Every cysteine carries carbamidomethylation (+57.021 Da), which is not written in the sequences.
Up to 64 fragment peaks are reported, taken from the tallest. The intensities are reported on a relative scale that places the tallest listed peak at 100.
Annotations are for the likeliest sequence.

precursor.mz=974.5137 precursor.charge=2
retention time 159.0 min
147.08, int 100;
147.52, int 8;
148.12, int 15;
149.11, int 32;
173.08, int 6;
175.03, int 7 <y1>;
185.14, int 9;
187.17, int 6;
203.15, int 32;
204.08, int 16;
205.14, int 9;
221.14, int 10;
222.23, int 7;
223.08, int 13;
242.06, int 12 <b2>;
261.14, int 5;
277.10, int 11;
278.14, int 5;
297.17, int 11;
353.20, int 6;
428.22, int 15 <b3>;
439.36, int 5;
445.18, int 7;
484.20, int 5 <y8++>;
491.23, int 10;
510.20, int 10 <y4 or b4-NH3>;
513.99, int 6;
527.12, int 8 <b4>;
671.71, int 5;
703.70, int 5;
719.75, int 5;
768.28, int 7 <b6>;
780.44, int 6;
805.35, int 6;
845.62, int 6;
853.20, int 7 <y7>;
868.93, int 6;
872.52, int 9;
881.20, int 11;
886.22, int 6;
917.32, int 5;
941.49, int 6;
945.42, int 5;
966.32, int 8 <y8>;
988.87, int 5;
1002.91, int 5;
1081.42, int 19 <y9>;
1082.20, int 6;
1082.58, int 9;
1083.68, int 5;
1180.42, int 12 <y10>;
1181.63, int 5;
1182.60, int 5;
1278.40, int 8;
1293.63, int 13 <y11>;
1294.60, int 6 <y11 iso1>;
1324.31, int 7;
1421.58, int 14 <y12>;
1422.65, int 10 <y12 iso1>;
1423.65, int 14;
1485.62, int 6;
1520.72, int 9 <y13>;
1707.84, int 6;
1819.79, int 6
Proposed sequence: LQWVQLVDLTEIYGDR
Probability: 99%
Not ruled out: none
Source protein: General transcription factor 3C polypeptide 4 (Gtf3c4, Q8BMQ2)
Position in protein: 196-211
Precursor neutral mass: 1947.013 Da

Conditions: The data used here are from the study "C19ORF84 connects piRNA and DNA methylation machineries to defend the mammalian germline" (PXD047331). Organism(s): Mus musculus. The study examines how the piRNA pathway directs DNA methylation of young transposons in the male mouse germline, identifying C19ORF84 as a partner of SPOCD1 that links it to the de novo methylation machinery. Immunoprecipitation-mass spectrometry of tagged germline proteins was used to define interactors; this run is an HA-tagged DNMT3L pull-down. The sample was digested using trypsin. MS instrument: Orbitrap Fusion Lumos | fragmentation: HCD. Fragments were measured at unit resolution, so match them within 0.5 m/z.